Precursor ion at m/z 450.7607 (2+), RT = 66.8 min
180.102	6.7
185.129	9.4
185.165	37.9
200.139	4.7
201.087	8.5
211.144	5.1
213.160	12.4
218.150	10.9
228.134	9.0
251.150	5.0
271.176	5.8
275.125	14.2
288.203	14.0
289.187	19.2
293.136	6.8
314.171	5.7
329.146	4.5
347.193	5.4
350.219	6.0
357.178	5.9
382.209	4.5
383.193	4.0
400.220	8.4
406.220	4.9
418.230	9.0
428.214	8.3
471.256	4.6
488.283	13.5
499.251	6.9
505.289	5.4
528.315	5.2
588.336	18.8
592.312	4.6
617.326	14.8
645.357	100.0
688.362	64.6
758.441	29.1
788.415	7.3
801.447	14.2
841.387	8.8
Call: AALGGLEAAK (confidence 0.99)
Mods: none
Chemical formula: C39H69N11O13
Theoretical neutral mass: 899.5076 Da
Explained intensity: 42%
Backbone bonds with an ion: 6 of 9
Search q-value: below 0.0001
Protein: Signal recognition particle protein (ffh, Q8KD87)
Matched peaks: 218.150 -> y2; 289.187 -> y3; 418.230 -> y4; 588.336 -> y6; 645.357 -> y7; 758.441 -> y8; 200.139 -> y2-18; 271.176 -> y3-18; 400.220 -> y4-18; 228.134 -> LGG internal; 314.171 -> LEA internal; 357.178 -> GGLE internal
Another precursor seems to contribute: VLAEAEIR (2+, m/z 450.76): 213.160 -> b2; 288.203 -> y2; 488.283 -> y4; 617.326 -> y5; 688.362 -> y6; 801.447 -> y7

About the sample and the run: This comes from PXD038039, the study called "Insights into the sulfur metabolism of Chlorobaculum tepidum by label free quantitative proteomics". Material from Chlorobaculum tepidum TLS was analysed. Sample details: material: whole cell lysate; time: 20 hours post incubation. Peptides were produced with trypsin as the protease. Fragmentation was done with HCD.